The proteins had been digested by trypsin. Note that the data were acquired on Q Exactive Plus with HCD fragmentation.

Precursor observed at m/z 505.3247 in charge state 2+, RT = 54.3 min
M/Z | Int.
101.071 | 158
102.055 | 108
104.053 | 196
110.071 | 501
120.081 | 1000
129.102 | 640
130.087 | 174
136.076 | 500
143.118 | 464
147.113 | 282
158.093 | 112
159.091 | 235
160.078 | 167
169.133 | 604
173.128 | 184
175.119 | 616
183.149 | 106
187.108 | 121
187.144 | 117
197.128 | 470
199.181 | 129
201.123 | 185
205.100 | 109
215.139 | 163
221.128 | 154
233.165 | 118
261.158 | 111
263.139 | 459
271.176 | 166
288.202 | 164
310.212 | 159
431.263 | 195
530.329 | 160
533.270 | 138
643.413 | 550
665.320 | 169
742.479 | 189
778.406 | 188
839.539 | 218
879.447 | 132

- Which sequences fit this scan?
  1. GIPVLVLGNK (secure)

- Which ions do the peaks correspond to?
  y1-H2O = 129.102 | y6 = 643.413 | a2 = 143.118 | y1 = 147.113 | y8 = 839.539 | y4 = 431.263 | y7 = 742.479 | y1-NH3 = 130.087 | y5 = 530.329 | internal-IPV = 310.212 | y2 = 261.158

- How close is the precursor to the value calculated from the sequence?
  Error +1.7 ppm vs. calculated m/z 505.3239.

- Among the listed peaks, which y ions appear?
  y1, y2, y4, y5, y6, y7 and y8.